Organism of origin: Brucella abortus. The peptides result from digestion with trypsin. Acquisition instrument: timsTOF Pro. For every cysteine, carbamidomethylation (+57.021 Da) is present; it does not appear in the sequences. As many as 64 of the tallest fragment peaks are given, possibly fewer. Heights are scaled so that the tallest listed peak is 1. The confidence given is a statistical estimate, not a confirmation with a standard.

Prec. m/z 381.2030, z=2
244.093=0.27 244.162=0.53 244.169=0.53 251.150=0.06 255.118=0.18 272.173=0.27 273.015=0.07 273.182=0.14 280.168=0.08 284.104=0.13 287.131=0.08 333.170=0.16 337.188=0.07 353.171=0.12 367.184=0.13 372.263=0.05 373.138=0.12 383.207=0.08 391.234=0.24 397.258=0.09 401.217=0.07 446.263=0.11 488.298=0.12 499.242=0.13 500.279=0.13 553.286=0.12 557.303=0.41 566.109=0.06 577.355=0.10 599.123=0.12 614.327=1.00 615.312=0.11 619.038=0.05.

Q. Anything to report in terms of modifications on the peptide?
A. No, nothing to report.

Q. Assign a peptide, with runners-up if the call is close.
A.
- FGGVEPR (near certain, 99%)

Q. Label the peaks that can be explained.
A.
* 272.173 = y2
* 383.207 = y3-H2O
* 401.217 = y3
* 500.279 = y4
* 557.303 = y5
* 614.327 = y6

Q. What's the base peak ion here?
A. m/z 614.327: y6, the last 6 residues (GGVEPR), charge 1+.

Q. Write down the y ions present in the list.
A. y2, y3, y4, y5 and y6.

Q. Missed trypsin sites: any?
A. Missed cleavages: none.

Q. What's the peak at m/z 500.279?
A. The ion y4 gives the peak at m/z 500.279; it corresponds to the last 4 residues (VEPR), charge 1+.